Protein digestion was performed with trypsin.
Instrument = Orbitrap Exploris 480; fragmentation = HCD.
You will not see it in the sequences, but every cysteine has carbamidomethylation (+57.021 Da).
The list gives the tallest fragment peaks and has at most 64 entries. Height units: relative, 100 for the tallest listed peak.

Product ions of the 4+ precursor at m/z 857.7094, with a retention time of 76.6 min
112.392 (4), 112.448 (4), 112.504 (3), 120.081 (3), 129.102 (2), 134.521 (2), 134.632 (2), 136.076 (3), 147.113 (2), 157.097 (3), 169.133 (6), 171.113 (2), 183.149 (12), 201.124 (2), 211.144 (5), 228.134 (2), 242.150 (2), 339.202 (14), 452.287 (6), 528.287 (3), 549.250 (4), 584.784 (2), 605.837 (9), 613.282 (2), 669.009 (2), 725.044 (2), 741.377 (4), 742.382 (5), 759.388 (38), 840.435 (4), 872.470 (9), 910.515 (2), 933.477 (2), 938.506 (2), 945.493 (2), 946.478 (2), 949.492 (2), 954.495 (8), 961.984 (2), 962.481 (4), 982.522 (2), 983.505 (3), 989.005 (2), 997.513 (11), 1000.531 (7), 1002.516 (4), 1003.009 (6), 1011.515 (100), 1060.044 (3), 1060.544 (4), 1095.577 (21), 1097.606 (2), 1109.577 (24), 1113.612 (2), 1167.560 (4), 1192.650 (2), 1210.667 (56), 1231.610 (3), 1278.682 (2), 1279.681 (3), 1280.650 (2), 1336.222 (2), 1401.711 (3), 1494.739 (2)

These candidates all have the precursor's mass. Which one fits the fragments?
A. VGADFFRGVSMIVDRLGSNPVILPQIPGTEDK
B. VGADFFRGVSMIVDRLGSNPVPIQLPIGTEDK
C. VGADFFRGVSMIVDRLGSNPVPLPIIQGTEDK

(B)
The number of matched b and y ions is 16 for A, 19 for B and 16 for C.

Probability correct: 99%
Matched peaks: 120.08 = imm F, 129.10 = a2, 147.11 = y1, 157.10 = b2, 171.11 = int LG, 183.15 = int PI-CO, 211.14 = int PI, 228.13 = b3, 242.15 = int IQ, 339.20 = int PIQ, 452.29 = int PIQL, 549.25 = y5, 605.84 = y11^2, 613.28 = int PIGTED, 741.38 = y7-H2O, 759.39 = y7, 872.47 = y8, 945.49 = b18-H2O^2, 949.49 = b9, 954.50 = b18^2, 982.52 = y9-H2O, 983.51 = y9-NH3, 1000.53 = y9, 1002.52 = b19-H2O^2, 1003.01 = b19-NH3^2, 1011.52 = b19^2, 1060.04 = b20^2, 1060.54 = b20^2 M+1, 1109.58 = b21^2, 1113.61 = y10, 1167.56 = b11, 1192.65 = y11-H2O, 1210.67 = y11, 1278.68 = b24^2, 1280.65 = b12, 1494.74 = b14